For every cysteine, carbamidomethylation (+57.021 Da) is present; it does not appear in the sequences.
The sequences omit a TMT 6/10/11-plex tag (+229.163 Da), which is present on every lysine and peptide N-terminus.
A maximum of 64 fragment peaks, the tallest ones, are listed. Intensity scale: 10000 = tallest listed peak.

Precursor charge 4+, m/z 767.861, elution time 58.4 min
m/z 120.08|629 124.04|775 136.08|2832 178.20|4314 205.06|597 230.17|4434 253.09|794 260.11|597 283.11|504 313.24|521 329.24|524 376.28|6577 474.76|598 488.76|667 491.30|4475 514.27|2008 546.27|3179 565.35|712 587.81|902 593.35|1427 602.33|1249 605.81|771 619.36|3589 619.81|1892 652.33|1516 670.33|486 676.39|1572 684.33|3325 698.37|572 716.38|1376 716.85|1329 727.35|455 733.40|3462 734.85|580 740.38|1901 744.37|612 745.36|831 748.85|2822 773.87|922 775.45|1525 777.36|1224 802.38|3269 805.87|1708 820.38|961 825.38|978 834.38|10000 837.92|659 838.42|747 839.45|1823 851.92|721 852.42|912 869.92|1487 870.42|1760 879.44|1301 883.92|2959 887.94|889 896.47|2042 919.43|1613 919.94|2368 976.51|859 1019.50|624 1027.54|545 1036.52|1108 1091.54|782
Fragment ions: [(120.08, "imm F"), (136.08, "imm Y"), (205.06, "M[+15.9949]G internal"), (230.17, "tag ion"), (253.09, "HD internal"), (329.24, "b1"), (376.28, "y1"), (488.76, "b6 2+"), (491.30, "y2"), (546.27, "b7 2+"), (565.35, "a3"), (593.35, "b3"), (602.33, "y3-NH3"), (619.36, "y3"), (619.81, "b8 2+"), (676.39, "b4-CH4SO"), (684.33, "b9 2+"), (716.38, "y4-NH3"), (733.40, "y4"), (740.38, "b4"), (748.85, "b10 2+"), (775.45, "b5-CH4SO"), (777.36, "b11 2+"), (805.87, "b12 2+"), (825.38, "b13-H2O 2+"), (834.38, "b13 2+"), (839.45, "b5"), (879.44, "y5-NH3"), (883.92, "b14 2+"), (896.47, "y5"), (919.43, "b15 2+"), (919.94, "b15 2+ M+1"), (976.51, "b6"), (1027.54, "b7-CH4SO"), (1091.54, "b7")]
Possible peptides:
1. VTYM[+15.9949]VHDFEEGGGVAM[+15.9949]GMYNQDK (0.60)
2. VTYM[+15.9949]VHDFEEGGGVAMGM[+15.9949]YNQDK (0.40)
Neutral mass: 3067.415 Da

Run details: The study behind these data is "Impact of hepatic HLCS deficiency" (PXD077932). The analysed material came from Mus musculus. Experimental condition: run type: fraction series; material: liver; genotype: Hlcs floxed; time: 24 h fasted; tmt mix: eGFP-injected control and iCre-injected Hlcs liver knockout; fraction: 14. enzyme=trypsin. The fragmentation method was HCD, and the measurements were made on Orbitrap Fusion Lumos.